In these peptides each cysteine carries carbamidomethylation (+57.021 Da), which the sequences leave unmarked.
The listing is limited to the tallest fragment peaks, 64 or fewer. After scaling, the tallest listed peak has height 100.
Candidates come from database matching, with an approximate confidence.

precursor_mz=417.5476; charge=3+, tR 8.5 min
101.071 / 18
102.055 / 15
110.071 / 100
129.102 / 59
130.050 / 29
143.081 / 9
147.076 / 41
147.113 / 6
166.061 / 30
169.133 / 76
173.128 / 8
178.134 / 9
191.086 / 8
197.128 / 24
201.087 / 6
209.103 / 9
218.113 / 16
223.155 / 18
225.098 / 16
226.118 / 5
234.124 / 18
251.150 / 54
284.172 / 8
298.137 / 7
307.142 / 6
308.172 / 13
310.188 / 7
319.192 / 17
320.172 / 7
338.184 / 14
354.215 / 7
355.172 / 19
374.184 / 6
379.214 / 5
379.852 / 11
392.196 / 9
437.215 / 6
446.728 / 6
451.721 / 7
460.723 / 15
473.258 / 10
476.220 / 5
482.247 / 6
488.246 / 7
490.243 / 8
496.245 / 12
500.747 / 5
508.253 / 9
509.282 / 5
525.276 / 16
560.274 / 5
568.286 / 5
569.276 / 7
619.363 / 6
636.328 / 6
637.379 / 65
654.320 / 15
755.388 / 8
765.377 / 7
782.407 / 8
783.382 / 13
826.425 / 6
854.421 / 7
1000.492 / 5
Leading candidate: LHSMKEGIHAQ (99%)
Modified residues: none | Chemical formula: C53H87N17O16S | Error: -2.2 ppm | Cleavages seen: 10 of 10 | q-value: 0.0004 | Protein match: Alpha-S1-casein (CSN1S1, P02662) | Location: 135-145 | Neutral mass: 1249.621 Da | Termini: one end was not made by the enzyme | Residues whose order the peaks leave open: none
Identified fragments:
147.08,y1
218.11,y2
355.17,y3
525.28,y5
654.32,y6
782.41,y7
1000.49,y9
500.75,y9^2
569.28,y10^2
379.85,y10^3
251.15,b2
338.18,b3
783.38,b7
392.20,b7^2
130.05,y1-NH3
201.09,y2-NH3
226.12,y4-NH3^2
508.25,y5-NH3
560.27,y10-H2O^2
320.17,b3-H2O
765.38,b7-H2O
223.16,a2
310.19,a3
755.39,a7
209.10,int. HA
225.10,int. HS
308.17,int. GIH
437.22,int. EGIH
476.22,int. SMKE
101.07,imm. Q
102.06,imm. E
110.07,imm. H

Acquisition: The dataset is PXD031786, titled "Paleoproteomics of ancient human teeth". Organism: Homo sapiens. Experimental condition: material: ancient tooth. Peptides were generated by digestion with trypsin. The experiment used Orbitrap Exploris 480 as its mass spectrometer.